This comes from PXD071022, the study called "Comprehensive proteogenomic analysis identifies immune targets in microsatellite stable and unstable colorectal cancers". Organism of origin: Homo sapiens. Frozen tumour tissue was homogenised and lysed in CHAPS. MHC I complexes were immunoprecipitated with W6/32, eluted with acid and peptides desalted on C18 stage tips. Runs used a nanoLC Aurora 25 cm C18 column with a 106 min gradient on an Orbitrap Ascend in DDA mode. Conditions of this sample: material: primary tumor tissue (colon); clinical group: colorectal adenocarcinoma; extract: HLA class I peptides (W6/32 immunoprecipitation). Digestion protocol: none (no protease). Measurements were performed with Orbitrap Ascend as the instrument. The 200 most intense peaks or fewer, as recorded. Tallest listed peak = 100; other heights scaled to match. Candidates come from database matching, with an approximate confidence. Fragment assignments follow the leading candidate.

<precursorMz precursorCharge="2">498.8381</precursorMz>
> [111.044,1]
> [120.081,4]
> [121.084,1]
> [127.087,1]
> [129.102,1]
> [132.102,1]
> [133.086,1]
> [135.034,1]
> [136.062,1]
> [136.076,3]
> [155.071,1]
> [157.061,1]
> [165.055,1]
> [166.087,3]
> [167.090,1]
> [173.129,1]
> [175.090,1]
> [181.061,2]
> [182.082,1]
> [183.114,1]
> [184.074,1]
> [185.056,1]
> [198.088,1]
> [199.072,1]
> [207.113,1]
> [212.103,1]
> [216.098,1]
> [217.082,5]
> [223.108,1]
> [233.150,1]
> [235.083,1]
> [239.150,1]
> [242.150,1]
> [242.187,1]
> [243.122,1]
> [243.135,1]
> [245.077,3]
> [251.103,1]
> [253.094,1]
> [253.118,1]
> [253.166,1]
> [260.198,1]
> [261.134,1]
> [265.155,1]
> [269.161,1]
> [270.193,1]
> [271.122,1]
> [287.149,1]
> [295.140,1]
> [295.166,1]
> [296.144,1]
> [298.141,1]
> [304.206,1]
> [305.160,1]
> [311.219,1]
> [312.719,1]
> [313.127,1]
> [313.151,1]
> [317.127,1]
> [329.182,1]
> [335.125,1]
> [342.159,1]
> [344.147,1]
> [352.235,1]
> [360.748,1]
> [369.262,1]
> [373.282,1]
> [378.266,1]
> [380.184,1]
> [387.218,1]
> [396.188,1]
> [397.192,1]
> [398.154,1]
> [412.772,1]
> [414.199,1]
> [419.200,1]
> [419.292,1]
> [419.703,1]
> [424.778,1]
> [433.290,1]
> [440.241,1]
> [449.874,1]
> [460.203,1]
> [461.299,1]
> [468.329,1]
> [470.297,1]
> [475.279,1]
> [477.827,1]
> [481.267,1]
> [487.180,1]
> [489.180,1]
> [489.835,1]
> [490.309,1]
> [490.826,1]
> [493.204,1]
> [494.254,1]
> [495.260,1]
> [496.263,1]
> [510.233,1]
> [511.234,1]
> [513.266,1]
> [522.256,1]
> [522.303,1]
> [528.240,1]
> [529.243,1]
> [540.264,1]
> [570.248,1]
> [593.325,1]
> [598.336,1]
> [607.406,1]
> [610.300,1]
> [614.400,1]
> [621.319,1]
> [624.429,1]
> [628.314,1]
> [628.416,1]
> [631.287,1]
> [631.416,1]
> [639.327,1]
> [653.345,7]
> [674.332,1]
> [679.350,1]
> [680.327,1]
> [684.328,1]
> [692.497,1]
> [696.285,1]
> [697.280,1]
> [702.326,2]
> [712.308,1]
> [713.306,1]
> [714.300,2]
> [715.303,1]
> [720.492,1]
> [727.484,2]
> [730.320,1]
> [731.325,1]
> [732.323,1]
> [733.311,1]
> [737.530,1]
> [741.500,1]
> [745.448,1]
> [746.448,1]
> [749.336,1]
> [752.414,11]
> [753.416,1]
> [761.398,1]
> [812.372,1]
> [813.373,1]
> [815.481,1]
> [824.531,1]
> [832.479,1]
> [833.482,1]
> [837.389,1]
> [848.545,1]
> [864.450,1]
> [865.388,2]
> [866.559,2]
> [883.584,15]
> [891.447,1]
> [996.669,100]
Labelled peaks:
- 132.102: y1
- 628.416: y5
- 727.484: y6
- 883.584: y7
- 270.193: b2
- 369.262: b3
- 468.329: b4
- 624.429: b5
- 312.719: b5(2+)
- 433.290: b7(2+)
- 242.150: y2-18
- 243.135: y2-17
- 866.559: y7-17
- 253.166: b2-17
- 352.235: b3-17
- 607.406: b5-17
- 304.206: b5-17(2+)
- 720.492: b6-17
- 360.748: b6-17(2+)
- 848.545: b7-17
- 424.778: b7-17(2+)
- 489.835: parent-18(2+)
- 996.669: parent
Plausible peptides:
* IRVVRLQL (90%)
Precursor mass error: +1.3 ppm | Matched intensity: 61% | Source protein: Plectin (PLEC, Q15149) | Location: 1591-1598 | Taxon: Homo sapiens | Stretches of unproven order: L6-Q7